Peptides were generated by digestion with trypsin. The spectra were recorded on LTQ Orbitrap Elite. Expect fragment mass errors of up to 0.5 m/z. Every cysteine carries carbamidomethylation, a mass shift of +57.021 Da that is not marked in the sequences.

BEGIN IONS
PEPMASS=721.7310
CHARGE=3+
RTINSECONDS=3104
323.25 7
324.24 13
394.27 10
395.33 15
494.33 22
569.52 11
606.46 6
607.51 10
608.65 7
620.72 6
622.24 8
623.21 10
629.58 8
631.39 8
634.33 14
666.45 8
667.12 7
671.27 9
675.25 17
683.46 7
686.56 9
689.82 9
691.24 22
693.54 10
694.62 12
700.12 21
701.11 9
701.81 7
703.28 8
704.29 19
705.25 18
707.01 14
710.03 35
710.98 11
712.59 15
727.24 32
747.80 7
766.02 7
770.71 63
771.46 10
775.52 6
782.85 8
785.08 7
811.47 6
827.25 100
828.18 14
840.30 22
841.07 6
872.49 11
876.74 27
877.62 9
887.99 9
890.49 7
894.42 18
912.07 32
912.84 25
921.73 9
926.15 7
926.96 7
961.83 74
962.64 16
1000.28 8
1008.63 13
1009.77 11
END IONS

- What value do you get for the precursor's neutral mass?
  Using (m/z − 1.00728) × 3, the mass is 2162.171 Da.

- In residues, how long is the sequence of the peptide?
  Residues: 21.

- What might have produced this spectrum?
  QIVAVLSPPHLSSSLGGPEFK 0.99

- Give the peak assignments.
  y16²⁺ = 827.25 | y19²⁺ = 961.83 | y15²⁺ = 770.71 | y14²⁺ = 727.24 | y18²⁺ = 912.07 | y17²⁺ = 876.74 | b5-NH3 = 494.33 | b14-H2O²⁺ = 700.12 | b4-NH3 = 395.33 | y6 = 634.33 | y10 = 1008.63 | b3-NH3 = 324.24 | b11-H2O²⁺ = 569.52 | b4-H2O = 394.27 | b16-H2O²⁺ = 785.08 | a7 = 683.46 | b3-H2O = 323.25 | b6-H2O = 606.46

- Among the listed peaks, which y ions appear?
  y6, y10, y14, y15, y16, y17, y18 and y19.

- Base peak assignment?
  m/z 827.25 is due to y16²⁺, that is, the last 16 residues (LSPPHLSSSLGGPEFK), charge 2+.

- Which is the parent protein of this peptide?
  Uncharacterized protein (Tb10.70.5720, Q38C38), residues 125 to 145.

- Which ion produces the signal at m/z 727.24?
  The ion y14²⁺ accounts for m/z 727.24: the last 14 residues (PPHLSSSLGGPEFK), charge 2+.